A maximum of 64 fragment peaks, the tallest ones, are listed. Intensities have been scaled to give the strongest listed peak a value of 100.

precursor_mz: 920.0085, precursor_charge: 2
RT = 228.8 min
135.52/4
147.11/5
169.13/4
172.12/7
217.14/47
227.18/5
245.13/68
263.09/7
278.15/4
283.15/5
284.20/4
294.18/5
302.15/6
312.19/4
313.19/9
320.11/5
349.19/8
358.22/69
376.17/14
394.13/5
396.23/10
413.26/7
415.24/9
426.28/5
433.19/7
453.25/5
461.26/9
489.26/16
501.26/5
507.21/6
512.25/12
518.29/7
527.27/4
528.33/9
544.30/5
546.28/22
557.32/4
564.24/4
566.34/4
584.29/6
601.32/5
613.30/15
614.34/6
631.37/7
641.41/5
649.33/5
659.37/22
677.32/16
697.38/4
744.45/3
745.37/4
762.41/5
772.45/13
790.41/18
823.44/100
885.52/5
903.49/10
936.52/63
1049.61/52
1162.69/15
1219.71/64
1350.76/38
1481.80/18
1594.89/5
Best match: MLLMMGLLLPLTYAMK [0.99]
Modifications: none | Theoretical neutral mass: 1837.9942 Da | Mass error: +4.5 ppm | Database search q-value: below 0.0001 | Order not fixed by the main ion series: M1-L2, P10-L11
Assigned peaks:
  147.11 y1
  217.14 a2
  227.18 internal-LL
  245.13 b2
  263.09 internal-MM
  278.15 y2
  284.20 internal-GLL
  294.18 internal-PLT-H2O
  302.15 internal-MGL
  312.19 internal-PLT
  320.11 internal-MMG
  349.19 y3
  358.22 b3
  376.17 internal-LMM
  415.24 internal-MGLL
  433.19 internal-LMMG
  461.26 a4
  489.26 b4
  512.25 y4
  613.30 y5
  649.33 a6
  677.32 b6
  762.41 a7
  790.41 b7
  823.44 y7
  903.49 b8
  936.52 y8
  1049.61 y9
  1162.69 y10
  1219.71 y11
  1350.76 y12
  1481.80 y13
  1594.89 y14

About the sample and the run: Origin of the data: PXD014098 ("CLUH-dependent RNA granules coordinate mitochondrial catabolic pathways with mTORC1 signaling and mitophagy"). The sample under study is from Mus musculus. Proteins extracted in 4% SDS, acetone precipitated, reduced/alkylated, LysC/trypsin digested, SDB-RPS StageTip desalted; Easy nLC 1000 with 50 cm C18 column, 240 min gradient, Q Exactive Plus DDA top10 HCD; MaxQuant LFQ. Proteins were subjected to digestion with trypsin. Fragmentation technique: HCD.